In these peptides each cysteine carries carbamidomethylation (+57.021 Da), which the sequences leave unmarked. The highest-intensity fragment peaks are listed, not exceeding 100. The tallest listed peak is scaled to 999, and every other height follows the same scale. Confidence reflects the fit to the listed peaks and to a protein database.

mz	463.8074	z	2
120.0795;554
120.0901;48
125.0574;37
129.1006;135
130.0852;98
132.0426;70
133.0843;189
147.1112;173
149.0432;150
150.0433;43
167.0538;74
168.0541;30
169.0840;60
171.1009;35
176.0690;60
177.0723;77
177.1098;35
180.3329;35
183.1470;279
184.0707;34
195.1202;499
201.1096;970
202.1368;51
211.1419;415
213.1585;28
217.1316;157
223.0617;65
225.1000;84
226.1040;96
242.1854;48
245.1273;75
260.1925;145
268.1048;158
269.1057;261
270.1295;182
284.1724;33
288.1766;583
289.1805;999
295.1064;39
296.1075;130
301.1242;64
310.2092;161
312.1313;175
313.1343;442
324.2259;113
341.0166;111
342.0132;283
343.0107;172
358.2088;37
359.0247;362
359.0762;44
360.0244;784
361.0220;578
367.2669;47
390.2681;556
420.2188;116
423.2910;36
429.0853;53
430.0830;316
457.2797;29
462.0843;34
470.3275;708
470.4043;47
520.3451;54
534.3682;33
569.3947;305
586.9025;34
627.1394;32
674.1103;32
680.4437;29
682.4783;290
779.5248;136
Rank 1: FPLVPLLK
Confidence: almost certain, 99%
Chemical formula: C48H79N9O9 | Theoretical neutral mass: 925.6001 Da | Bond coverage: 6 of 7 | Precursor neutral mass: 925.600 Da | Residues the ladder does not order: P5-L6
Peaks accounted for: 120.08 imm. F | 129.10 y1-H2O | 130.09 y1-NH3 | 147.11 y1 | 217.13 a2 | 242.19 y2-H2O | 245.13 b2 | 260.19 y2 | 310.21 int. PLV | 324.23 int. PLL | 358.21 b3 | 390.27 y7²⁺ | 423.29 int. LVPL | 457.28 b4 | 470.33 y4 | 520.35 int. PLVPL | 569.39 y5 | 682.48 y6 | 779.52 y7

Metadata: Experimental condition: organism: Nicotiana benthamiana. Enzyme: trypsin. Spectra were acquired by HCD fragmentation; the instrument was Orbitrap Exploris 480.